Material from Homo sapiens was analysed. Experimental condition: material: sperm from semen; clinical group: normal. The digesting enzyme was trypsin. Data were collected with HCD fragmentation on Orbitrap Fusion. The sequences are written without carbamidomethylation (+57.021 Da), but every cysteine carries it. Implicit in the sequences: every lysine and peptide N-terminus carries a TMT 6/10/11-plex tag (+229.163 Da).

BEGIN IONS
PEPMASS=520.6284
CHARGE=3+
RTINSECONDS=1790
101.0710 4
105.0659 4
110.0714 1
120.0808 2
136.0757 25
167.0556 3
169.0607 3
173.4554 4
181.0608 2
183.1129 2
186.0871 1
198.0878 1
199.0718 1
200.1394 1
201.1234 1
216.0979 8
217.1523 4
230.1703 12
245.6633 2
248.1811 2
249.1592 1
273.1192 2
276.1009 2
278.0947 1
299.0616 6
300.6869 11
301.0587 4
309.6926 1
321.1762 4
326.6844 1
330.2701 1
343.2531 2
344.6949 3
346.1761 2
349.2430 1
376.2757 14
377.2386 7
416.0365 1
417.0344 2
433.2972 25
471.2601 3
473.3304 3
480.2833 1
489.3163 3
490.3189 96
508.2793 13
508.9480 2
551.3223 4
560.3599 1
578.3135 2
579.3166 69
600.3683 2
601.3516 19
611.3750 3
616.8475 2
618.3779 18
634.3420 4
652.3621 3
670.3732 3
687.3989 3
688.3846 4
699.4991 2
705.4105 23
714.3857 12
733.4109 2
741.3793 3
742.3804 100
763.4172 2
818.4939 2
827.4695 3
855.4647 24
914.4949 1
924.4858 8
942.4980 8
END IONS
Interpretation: FMAYLSQGGK
How sure: secure
Modifications: only the fixed ones
Monoisotopic mass: 1558.8583 Da
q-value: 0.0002
Protein: Biotin--protein ligase (HLCS, P50747)
Position in protein: 233-242
Taxon: Homo sapiens
Order not shown by the fragments: none
Explained peaks: y1+ 376.28; y2+ 433.30; y2++ 217.15; y3+ 490.32; y3++ 245.66; y4+ 618.38; y4++ 309.69; y5+ 705.41; y6+ 818.49; b1+ 377.24; b2+ 508.28; b3+ 579.32; b4+ 742.38; b5+ 855.46; b6+ 942.50; y4-H2O+ 600.37; y4-NH3+ 601.35; y5-H2O+ 687.40; y5-NH3+ 688.38; y5-NH3++ 344.69; b6-H2O+ 924.49; a1+ 349.24; a2+ 480.28; a3+ 551.32; a4+ 714.39; a5+ 827.47; a6+ 914.49; internal LS-H2O 183.11; internal QG 186.09; internal SQ-H2O 198.09; internal LS 201.12; internal SQ 216.10; internal SQG 273.12; imm. Q 101.07; imm. F 120.08; imm. Y 136.08; intact tag 230.17